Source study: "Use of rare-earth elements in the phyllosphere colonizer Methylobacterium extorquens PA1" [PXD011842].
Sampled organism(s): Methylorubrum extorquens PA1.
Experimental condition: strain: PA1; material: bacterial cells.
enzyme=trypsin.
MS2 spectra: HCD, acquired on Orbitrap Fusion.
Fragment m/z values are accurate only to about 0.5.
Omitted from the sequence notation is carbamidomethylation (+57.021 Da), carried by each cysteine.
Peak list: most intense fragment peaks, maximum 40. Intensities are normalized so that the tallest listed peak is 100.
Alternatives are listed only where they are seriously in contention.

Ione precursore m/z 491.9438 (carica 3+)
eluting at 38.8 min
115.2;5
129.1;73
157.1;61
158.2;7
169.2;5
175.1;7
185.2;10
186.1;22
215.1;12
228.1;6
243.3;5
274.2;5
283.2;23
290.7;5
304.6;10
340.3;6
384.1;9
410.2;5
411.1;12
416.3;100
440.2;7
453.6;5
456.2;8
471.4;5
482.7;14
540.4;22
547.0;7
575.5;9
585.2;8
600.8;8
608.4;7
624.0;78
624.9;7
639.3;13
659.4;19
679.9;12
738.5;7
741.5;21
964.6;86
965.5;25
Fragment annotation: y11^3 at 416.3, y8 at 964.6, y11^2 at 624.0, a1 at 129.1, b1 at 157.1, y8 iso1 at 965.5, y4 at 540.4, y12^2 at 659.4, y8^2 at 482.7, y5 at 639.3, b6^2 at 304.6, y10^2 at 575.5, y10^3 at 384.1, b11^2 at 600.8, y6 at 738.5, y1 at 175.1, y12^3 at 440.2, y9^2 at 547.0, b2 at 228.1, y2 at 274.2
ID: (+43.01)-LAPGKPEVVEHVR
Confidence: 0.90
Chemical formula: C65H108N20O19 | Theoretical neutral mass: 1472.8100 Da | Precursor mass error: -0.3 ppm | Matched intensity: 75% | Bonds covered: 11 of 12 | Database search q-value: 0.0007 | Order not shown by the fragments: E10-H11